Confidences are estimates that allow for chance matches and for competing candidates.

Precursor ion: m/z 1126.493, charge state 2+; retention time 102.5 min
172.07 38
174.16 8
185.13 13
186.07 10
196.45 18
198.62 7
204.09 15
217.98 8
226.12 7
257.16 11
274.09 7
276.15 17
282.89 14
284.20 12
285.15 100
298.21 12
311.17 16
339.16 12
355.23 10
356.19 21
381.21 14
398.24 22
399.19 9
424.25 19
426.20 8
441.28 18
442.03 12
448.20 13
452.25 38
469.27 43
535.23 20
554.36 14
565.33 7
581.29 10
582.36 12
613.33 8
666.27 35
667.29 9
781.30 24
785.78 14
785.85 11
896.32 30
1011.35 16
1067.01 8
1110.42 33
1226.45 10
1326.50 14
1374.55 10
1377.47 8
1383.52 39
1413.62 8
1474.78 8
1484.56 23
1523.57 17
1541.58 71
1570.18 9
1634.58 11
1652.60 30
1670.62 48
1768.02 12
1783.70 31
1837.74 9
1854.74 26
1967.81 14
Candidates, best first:
1) NGILAIEGTGTDVDDDMSGDEK (firm, 99%)
Mods: none | Molecular formula: C90H146N24O41S | Calculated mass: 2250.9798 Da | Intensity explained: 71% | Cleavages seen: 17 of 21 | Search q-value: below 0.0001 | Protein's organism: Sparus aurata
Fragment ions:
172.07 38 b2
174.16 8 unassigned
185.13 13 internal LA
186.07 10 unassigned
196.45 18 unassigned
198.62 7 unassigned
204.09 15 unassigned
217.98 8 unassigned
226.12 7 unassigned
257.16 11 a3
274.09 7 unassigned
276.15 17 y2
282.89 14 unassigned
284.20 12 internal GIL
285.15 100 b3
298.21 12 internal ILA
311.17 16 unassigned
339.16 12 unassigned
355.23 10 internal GILA
356.19 21 unassigned
381.21 14 b4-NH3
398.24 22 b4
399.19 9 unassigned
424.25 19 unassigned
426.20 8 unassigned
441.28 18 a5
442.03 12 unassigned
448.20 13 y4
452.25 38 b5-NH3
469.27 43 b5
535.23 20 y5
554.36 14 a6
565.33 7 b6-NH3
581.29 10 unassigned
582.36 12 b6
613.33 8 unassigned
666.27 35 y6
667.29 9 unassigned
781.30 24 y7
785.78 14 unassigned
785.85 11 unassigned
896.32 30 y8
1011.35 16 y9
1067.01 8 unassigned
1110.42 33 y10
1226.45 10 unassigned
1326.50 14 y12
1374.55 10 unassigned
1377.47 8 unassigned
1383.52 39 y13
1413.62 8 unassigned
1474.78 8 unassigned
1484.56 23 y14
1523.57 17 y15-H2O
1541.58 71 y15
1570.18 9 unassigned
1634.58 11 unassigned
1652.60 30 y16-H2O
1670.62 48 y16
1768.02 12 unassigned
1783.70 31 y17
1837.74 9 unassigned
1854.74 26 y18
1967.81 14 unassigned

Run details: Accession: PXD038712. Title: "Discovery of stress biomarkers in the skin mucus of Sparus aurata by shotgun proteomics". The sample analysed here came from Sparus aurata. The sample: material: skin mucus; treatment: hypoxia. Protein cleavage by trypsin. Instrument used: Q Exactive.